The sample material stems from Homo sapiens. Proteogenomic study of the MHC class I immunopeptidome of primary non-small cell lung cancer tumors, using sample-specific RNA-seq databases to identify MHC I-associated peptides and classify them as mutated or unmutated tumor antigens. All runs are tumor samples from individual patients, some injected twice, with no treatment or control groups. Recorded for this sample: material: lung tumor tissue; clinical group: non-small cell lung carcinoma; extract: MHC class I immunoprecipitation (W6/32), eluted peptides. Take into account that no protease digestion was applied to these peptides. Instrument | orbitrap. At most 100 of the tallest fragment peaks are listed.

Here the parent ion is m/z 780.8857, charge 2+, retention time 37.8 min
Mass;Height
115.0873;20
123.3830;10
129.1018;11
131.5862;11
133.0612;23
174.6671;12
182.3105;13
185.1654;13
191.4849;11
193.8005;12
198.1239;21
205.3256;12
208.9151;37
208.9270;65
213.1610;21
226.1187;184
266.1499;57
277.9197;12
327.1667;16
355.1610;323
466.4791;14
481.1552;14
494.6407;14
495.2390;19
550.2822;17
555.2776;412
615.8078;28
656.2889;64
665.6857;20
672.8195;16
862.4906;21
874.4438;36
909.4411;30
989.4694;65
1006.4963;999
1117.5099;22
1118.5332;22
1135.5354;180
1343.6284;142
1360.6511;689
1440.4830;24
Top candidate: LSPQEPPRPPEAEN, 90%
Monoisotopic mass: 1559.7580 Da
Cleavages seen: 6 of 13
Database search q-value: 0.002
Neutral mass: 1559.757 Da
Order taken from the database: L1-S2, P3-Q4, P7-R8, P9-E13
Peaks accounted for:
y1 133.0612
int(PQ-CO) 198.1239
int(PQ) 226.1187
int(PQE) 355.1610
y9-NH3^2 495.2390
b5 555.2776
y6 656.2889
y8 909.4411
y9-NH3 989.4694
y9 1006.4963
y10 1135.5354
y12-NH3 1343.6284
y12 1360.6511